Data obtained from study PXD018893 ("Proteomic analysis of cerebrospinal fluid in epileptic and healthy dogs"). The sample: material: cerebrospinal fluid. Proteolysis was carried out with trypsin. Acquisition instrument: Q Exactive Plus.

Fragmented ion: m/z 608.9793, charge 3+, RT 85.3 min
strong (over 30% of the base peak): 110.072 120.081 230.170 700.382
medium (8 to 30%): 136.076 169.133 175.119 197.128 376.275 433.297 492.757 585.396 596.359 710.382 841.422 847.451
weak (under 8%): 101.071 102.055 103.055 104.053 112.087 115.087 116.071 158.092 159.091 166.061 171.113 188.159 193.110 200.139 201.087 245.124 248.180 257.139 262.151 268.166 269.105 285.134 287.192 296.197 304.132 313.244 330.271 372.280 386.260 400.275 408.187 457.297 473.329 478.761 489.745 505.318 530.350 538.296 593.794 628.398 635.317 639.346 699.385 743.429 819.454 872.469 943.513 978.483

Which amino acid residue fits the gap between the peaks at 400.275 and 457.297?
Between the peaks lies a gap of 57.022, matching glycine (G), for which the residue mass is 57.021.

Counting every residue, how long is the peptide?
14 amino acid residues.

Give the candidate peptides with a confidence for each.
[+229.1629]-GLGQDFHMATLYSR
Estimated probability: 0.99
Close rivals: nothing close

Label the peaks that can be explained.
175.119	y1
262.151	y2
538.296	y4
639.346	y5
710.382	y6
841.422	y7
978.483	y8
489.745	y8^2+
287.192	b1
400.275	b2
457.297	b3
700.382	b5
847.451	b6
492.757	b7^2+
593.794	b9^2+
158.092	y1-NH3
245.124	y2-NH3
408.187	y3-NH3
635.317	b10-H2O^2+
372.280	a2
819.454	a6
171.113	LG internal
257.139	FH-CO internal
269.105	HM internal
285.134	FH internal
304.132	MAT internal
101.071	Q immonium
104.053	M immonium
110.072	H immonium
112.087	R-NH3 immonium
120.081	F immonium
136.076	Y immonium
230.170	whole tag

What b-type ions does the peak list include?
b1, b2, b3, b5, b6, b7 and b9.